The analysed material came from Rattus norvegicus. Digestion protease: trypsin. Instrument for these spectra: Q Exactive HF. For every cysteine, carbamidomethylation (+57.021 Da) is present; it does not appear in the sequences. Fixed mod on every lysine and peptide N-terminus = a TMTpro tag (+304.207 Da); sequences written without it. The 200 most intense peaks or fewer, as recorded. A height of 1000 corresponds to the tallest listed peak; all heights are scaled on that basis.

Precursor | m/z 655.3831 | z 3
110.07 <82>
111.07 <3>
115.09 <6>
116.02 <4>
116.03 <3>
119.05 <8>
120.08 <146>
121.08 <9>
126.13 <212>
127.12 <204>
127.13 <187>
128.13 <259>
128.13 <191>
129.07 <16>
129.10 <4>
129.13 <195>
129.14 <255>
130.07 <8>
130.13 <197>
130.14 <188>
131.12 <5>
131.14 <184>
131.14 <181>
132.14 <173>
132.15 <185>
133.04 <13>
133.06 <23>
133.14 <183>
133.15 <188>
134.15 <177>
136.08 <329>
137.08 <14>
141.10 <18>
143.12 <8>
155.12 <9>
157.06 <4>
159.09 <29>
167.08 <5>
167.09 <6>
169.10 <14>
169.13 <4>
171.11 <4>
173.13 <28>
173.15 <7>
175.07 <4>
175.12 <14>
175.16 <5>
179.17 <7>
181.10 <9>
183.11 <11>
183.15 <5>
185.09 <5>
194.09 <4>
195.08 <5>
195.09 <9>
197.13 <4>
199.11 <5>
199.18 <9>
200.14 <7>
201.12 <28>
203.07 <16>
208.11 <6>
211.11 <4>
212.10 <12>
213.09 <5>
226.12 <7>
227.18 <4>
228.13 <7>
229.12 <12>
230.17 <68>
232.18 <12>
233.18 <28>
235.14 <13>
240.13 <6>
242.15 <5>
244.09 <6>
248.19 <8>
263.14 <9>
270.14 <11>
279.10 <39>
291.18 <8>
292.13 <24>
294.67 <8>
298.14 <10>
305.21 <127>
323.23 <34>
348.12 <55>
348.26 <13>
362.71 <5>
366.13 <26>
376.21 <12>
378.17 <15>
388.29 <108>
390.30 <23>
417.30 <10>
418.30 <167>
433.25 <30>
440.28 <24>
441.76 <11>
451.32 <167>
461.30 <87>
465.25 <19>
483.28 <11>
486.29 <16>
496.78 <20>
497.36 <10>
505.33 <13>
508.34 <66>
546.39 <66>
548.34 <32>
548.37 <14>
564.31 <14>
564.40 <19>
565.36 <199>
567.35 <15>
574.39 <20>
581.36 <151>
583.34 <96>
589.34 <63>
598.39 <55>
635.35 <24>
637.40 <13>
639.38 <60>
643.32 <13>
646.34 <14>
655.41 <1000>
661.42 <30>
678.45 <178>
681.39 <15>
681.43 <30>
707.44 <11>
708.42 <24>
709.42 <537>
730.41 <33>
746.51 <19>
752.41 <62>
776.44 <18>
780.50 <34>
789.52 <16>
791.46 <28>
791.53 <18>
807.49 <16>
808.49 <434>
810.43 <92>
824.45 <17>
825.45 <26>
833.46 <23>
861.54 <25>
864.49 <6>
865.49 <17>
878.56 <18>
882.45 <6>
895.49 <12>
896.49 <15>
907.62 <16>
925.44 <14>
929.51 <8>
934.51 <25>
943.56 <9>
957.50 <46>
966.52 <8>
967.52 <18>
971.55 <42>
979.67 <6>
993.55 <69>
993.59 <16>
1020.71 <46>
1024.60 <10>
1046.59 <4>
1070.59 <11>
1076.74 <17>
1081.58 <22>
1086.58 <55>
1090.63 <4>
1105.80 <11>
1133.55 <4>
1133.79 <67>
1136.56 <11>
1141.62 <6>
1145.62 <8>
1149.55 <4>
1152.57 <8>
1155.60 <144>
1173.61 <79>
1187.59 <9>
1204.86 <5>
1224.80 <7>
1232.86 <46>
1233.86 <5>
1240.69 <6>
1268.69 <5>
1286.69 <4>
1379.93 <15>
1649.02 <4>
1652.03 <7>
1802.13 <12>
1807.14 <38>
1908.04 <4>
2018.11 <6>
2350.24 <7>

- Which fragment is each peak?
  116.03 is y1-17; 126.13 is reporter; 127.12 is reporter; 127.13 is reporter; 128.13 is reporter; 128.13 is reporter; 129.13 is reporter; 129.14 is reporter; 130.13 is reporter; 130.14 is reporter; 131.14 is reporter; 131.14 is reporter; 132.14 is reporter; 132.15 is reporter; 133.14 is reporter; 133.15 is reporter; 134.15 is reporter; 136.08 is imm. Y; 137.08 is imm. Y iso1; 173.13 is SI-28 internal; 175.07 is DS-28 internal; 183.11 is SI-18 internal; 199.18 is IL-28 internal; 200.14 is QV-28 internal; 201.12 is SI internal; 203.07 is DS internal; 227.18 is IL internal; 228.13 is QV internal; 235.14 is VY-28 internal; 263.14 is VY internal; 279.10 is YD internal; 292.13 is YQ internal; 305.21 is cleaved tag; 348.12 is YDS-18 internal; 366.13 is YDS internal; 378.17 is VYD internal; 390.30 is a1; 418.30 is b1; 546.39 is LK internal; 548.34 is y2-17; 565.36 is y2; 581.36 is b2; 661.42 is y3-17; 678.45 is y3; 681.43 is a3; 709.42 is b3; 746.51 is SILK internal; 780.50 is a4; 791.46 is b4-17; 791.53 is y4; 808.49 is b4; 861.54 is y5-17; 878.56 is y5; 943.56 is a5; 971.55 is b5; 993.59 is y6; 1086.58 is b6; 1145.62 is a7; 1155.60 is b7-18; 1173.61 is b7; 1268.69 is b8-18; 1286.69 is b8

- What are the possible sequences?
  IYQVYDSILKN
Conf.: very strong, 99%

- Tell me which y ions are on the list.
  y2, y3, y4, y5 and y6.

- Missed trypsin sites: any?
  It contains 1, located after K10.